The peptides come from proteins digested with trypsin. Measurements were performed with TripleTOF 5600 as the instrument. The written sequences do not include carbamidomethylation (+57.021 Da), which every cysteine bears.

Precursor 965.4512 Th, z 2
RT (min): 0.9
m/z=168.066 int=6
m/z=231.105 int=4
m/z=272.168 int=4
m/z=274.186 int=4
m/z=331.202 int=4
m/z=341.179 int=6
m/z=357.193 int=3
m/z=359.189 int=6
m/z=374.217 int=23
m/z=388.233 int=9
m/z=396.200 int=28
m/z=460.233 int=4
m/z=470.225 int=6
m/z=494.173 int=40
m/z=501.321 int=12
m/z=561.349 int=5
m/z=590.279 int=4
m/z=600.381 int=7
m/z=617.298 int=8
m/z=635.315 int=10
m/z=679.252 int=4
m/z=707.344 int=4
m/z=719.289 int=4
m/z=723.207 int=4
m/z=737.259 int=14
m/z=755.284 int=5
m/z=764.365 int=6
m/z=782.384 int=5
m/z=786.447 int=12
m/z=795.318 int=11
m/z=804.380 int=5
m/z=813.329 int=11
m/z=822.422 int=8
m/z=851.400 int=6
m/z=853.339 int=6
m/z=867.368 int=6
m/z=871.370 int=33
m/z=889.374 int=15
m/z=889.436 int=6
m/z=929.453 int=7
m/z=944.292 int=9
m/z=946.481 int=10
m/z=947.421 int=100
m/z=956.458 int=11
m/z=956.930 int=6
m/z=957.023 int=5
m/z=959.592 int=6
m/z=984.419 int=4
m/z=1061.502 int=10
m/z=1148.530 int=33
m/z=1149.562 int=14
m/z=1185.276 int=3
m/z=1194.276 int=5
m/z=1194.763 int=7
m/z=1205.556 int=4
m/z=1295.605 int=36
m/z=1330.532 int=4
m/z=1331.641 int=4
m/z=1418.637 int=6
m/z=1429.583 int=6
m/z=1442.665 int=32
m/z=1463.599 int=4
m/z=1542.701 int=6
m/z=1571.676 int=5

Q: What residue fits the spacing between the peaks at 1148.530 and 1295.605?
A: The gap amounts to 147.075; the matching residue is phenylalanine (F) at residue mass 147.068.

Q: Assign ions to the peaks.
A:
274.19 y2
341.18 b4-H2O
359.19 b4
388.23 y3
470.23 b5-H2O
501.32 y4
600.38 y5
617.30 b6-H2O
635.32 b6
764.37 b7-H2O
782.38 b7
786.45 y7
851.40 b8-H2O
929.45 y8-NH3
946.48 y8
956.46 precursor-H2O++
956.93 precursor-NH3++
984.42 b9
1061.50 y9
1148.53 y10
1295.61 y11
1330.53 b12
1429.58 b13
1442.67 y12
1542.70 b14

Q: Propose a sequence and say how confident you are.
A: SGLTEFFSDCGEVLNVR (near certain, 99%)

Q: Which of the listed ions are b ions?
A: b4, b6, b7, b9, b12, b13 and b14.